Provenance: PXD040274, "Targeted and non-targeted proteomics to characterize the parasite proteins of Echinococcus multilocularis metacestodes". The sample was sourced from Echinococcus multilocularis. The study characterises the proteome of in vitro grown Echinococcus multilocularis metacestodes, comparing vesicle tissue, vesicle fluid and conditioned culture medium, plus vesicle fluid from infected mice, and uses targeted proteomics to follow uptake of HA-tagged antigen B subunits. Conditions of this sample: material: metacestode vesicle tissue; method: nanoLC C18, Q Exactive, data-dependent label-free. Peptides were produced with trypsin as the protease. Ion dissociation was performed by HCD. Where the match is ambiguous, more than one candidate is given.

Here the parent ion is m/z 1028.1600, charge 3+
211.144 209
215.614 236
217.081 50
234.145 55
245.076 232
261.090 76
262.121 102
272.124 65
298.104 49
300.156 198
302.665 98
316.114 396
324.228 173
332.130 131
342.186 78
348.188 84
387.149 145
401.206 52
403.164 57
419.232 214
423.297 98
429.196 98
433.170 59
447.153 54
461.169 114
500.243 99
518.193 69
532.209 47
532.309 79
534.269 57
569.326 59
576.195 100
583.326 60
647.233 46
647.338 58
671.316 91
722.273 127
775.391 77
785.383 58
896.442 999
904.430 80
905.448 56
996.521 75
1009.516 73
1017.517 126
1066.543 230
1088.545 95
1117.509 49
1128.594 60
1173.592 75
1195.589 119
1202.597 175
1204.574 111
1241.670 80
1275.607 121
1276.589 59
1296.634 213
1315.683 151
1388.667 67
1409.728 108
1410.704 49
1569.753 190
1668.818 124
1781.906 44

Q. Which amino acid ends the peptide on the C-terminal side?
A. Arginine, symbol R.

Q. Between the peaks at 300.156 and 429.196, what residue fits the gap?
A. Observed difference: 129.040. Matching residue: glutamate (E). Residue mass: 129.043.

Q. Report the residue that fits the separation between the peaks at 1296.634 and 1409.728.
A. The difference is 113.094, which corresponds to leucine or isoleucine (L/I), residue mass 113.084.

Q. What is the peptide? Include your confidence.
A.
  AIDEAMEAEMPLIVC(+57.02)ITEGIPQHDMIR, probability 99%

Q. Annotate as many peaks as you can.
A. y4 = 534.269, y7 = 896.442, y8 = 1009.516, y9 = 1066.543, y10 = 1195.589, y11 = 1296.634, y12 = 1409.728, y13 = 1569.753, y13^2+ = 785.383, y14 = 1668.818, y15 = 1781.906, y17^2+ = 996.521, b3 = 300.156, b4 = 429.196, b5 = 500.243, a4 = 401.206, internal DEA-18 = 298.104, internal DEA = 316.114, internal PLI = 324.228, internal EAM = 332.130, internal MPL = 342.186, internal AMEA = 403.164, internal PLIV = 423.297, internal DEAM = 447.153, internal EAME = 461.169, internal PLIVC(+57.02) = 583.326

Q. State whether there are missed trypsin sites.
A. Zero.

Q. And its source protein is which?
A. Succinate--CoA ligase [ADP/GDP-forming] subunit alpha, mitochondrial (EmuJ_001199000, A0A068XYV5), residues 107 to 133.

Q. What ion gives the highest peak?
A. m/z 896.442 corresponds to y7, i.e. the last 7 residues (PQHDMIR), charge 1+.